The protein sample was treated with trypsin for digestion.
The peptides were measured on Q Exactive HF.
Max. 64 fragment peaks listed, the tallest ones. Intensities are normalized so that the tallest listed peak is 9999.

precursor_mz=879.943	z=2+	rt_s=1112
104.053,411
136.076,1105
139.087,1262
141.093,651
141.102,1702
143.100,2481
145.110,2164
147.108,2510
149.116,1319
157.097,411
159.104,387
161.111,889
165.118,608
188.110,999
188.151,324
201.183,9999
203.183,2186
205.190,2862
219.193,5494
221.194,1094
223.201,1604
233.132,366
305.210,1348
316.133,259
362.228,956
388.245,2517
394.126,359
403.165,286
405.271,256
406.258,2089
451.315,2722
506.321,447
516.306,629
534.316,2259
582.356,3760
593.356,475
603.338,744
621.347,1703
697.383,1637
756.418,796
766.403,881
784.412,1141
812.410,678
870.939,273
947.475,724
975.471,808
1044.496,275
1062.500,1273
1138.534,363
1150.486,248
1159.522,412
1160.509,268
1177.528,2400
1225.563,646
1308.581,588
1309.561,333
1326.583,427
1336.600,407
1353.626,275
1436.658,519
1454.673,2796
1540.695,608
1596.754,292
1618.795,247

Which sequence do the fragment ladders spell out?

The precursor's neutral mass is 1757.871 Da, given m/z 879.943 and charge 2+.

From a start of water plus a proton (19.018), the y ions read from the C-terminal end:
y1 451.315: +432.297 = K(+304.21)
y2 582.356: +131.041 = M
y3 697.383: +115.027 = D
y4 812.410: +115.027 = D
y5 975.471: +163.061 = Y
y6 1138.534: +163.063 = Y
y7 1225.563: +87.029 = S
y8 1353.626: +128.063 = Q
MH+ exceeds the last y ion by 405.25, corresponding to T with the terminal +304.21

b series read N-terminus first; origin at a proton (1.007):
b1 406.258: +405.251 = T with the terminal +304.21
b2 534.316: +128.058 = Q
b3 621.347: +87.031 = S
b4 784.412: +163.065 = Y
b5 947.475: +163.063 = Y
b6 1062.500: +115.025 = D
b7 1177.528: +115.028 = D
From the last b ion to the whole peptide (MH+, less water): 563.34 = tentatively K(+304.21) + M, order unknown

Sequence matched: [iTRAQ8plex]-TQSYYDDMK[iTRAQ8plex] (theoretical mass 1757.876 Da).

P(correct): 99%
Fragment matches:
y2+: 582.36
y1+: 451.32
b7+: 1177.53
b2+: 534.32
b1+: 406.26
b3+: 621.35
y3+: 697.38
intact tag: 305.21
b6+: 1062.50
b4+: 784.41
imm. Y: 136.08
b4-H2O+: 766.40
y5+: 975.47
a4+: 756.42
b3-H2O+: 603.34
b5+: 947.48
y4+: 812.41
y7+: 1225.56
b2-H2O+: 516.31
a3+: 593.36
a2+: 506.32
b7-H2O+: 1159.52
imm. M: 104.05
y8-NH3+: 1336.60
y6+: 1138.53
int(YDD): 394.13
b6-H2O+: 1044.50
y8+: 1353.63
precursor-H2O++: 870.94
b7-NH3+: 1160.51